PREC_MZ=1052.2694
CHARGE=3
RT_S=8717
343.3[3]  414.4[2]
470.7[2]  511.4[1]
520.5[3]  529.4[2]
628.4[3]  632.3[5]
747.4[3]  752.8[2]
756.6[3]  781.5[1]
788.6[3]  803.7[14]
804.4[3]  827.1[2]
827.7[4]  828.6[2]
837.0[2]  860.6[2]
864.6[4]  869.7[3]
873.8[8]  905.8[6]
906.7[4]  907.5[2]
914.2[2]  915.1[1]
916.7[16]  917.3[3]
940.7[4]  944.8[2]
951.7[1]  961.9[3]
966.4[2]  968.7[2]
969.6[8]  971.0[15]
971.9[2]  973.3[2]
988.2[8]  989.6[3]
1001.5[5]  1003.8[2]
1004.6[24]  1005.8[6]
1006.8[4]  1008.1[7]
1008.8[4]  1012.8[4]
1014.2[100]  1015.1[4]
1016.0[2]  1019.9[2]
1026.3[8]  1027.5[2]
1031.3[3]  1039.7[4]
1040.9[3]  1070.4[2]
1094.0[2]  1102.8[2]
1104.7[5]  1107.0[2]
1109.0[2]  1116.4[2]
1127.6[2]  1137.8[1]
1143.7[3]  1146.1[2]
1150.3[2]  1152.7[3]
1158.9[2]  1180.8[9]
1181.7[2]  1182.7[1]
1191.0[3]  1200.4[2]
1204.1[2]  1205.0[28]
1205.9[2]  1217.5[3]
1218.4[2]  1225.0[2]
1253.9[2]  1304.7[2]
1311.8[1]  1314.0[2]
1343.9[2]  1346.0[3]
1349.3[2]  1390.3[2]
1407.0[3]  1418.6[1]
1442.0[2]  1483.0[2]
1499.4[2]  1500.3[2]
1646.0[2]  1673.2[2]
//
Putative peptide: (tmt)-ISVVQALVLTQQYHQLK(tmt)PIEYEP
Probability correct: 0.99
Chemical formula: C141[13C]8H238N32[15N]2O40 | Calculated monoisotopic mass: 3153.7844 Da | Error: +0.6 ppm | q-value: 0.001 | Observed mass: 3153.786 Da | Order not shown by the fragments: S2-V3, Q11-Y13, P18-I19
Ion assignments: b1 343.3; b3 529.4; b4 628.4; y5-H2O 632.3; y6 747.4; b5 756.6; b17 3+ 803.7; b6 827.7; b6 iso1 828.6; b19 3+ 873.8; b14 2+ 905.8; b20 3+ 916.7; b7 940.7; b15 2+ 969.6; b21 3+ 971.0; b22 3+ 1014.2; b16 2+ 1026.3; b8 1039.7; b8 iso1 1040.9; y7 1104.7; b9 1152.7; b17 2+ 1205.0; b10 1253.9; y9 1346.0; y22 2+ 1407.0; y10 1483.0

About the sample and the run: The biological material was derived from Mus musculus. Sample conditions: strain: RAW 264.7; material: macrophage cells; extract: streptavidin enrichment of probe-crosslinked proteins. Enzyme: trypsin. Fragmentation was carried out by CID. Fragment m/z values are accurate only to about 0.5.